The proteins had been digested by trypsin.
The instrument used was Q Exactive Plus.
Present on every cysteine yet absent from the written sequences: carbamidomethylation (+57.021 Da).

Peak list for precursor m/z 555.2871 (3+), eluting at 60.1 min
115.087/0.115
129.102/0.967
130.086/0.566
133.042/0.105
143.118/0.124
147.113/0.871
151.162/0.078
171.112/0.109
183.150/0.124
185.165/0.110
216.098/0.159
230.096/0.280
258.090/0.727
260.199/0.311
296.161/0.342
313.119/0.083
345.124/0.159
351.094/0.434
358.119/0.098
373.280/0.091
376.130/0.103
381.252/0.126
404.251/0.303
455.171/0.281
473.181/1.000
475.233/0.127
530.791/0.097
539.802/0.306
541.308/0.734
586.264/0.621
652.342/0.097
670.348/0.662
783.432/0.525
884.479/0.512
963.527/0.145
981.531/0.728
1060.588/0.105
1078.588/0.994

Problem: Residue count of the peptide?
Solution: It has 15 residues.

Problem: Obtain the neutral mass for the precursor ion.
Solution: Multiplying (m/z − 1.00728) by 3 gives a neutral mass of 1662.839 Da.

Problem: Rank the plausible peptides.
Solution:
  IPCSQPPTIEHGSIK: high

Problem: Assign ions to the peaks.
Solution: 473.181: PCSQ internal, 1078.588: y10, 129.102: y1-H2O, 147.113: y1, 541.308: y5, 981.531: y9, 258.090: PC internal, 670.348: y6, 586.264: b5, 130.086: y1-NH3, 783.432: y7, 884.479: y8, 296.161: PPT internal, 260.199: y2, 539.802: y10++, 404.251: y4, 230.096: PC-CO internal, 345.124: PCS internal, 216.098: SQ internal, 963.527: y9-H2O, 183.150: a2, 1060.588: y10-H2O, 133.042: imm. C(cam), 376.130: CSQ internal, 358.119: CSQ-H2O internal, 652.342: y6-H2O, 530.791: y10-H2O++

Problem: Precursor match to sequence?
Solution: The computed m/z is 555.2873; the error is therefore -0.3 ppm.

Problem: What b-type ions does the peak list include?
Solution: b5.

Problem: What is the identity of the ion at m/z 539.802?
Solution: The ion y10++ gives the peak at m/z 539.802; it corresponds to the last 10 residues (PPTIEHGSIK), charge 2+.

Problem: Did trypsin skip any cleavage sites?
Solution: Zero.